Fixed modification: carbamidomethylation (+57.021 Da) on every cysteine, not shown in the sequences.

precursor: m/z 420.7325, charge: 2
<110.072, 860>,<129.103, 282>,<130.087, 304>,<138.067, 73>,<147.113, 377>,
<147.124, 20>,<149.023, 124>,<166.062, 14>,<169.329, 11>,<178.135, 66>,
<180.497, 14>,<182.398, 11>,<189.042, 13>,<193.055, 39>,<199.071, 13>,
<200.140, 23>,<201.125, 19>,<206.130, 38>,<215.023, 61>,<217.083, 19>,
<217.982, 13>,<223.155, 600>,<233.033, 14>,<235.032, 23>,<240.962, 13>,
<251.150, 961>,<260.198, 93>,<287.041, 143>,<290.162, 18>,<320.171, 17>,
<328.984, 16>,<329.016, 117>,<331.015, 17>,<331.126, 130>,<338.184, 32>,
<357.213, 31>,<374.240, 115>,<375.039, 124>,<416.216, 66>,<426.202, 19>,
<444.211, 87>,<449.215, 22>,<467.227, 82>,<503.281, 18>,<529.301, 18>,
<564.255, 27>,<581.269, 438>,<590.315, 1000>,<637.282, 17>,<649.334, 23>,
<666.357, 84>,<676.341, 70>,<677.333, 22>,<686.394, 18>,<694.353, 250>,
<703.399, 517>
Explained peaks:
y1+ 147.11
y2+ 260.20
y3+ 374.24
y4+ 503.28
y5+ 590.32
y6+ 703.40
b2+ 251.15
b3+ 338.18
b4+ 467.23
b5+ 581.27
b6+ 694.35
y1-H2O+ 129.10
y1-NH3+ 130.09
y3-NH3+ 357.21
b3-H2O+ 320.17
b4-H2O+ 449.22
b6-H2O+ 676.34
a2+ 223.16
a6+ 666.36
int. SE-H2O 199.07
int. LS 201.13
int. SE 217.08
int. SEN 331.13
int. LSEN 444.21
immonium H 110.07
Best hit: HLSENIK
How sure: 99%
Calculated mass: 839.4501 Da | Mass error: +0.4 ppm | Species: Homo sapiens | Observed mass: 839.450 Da | Residues whose order the peaks leave open: none

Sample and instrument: The sample was sourced from Homo sapiens. Peptides were produced with trypsin as the protease. Precursor fragmentation: HCD.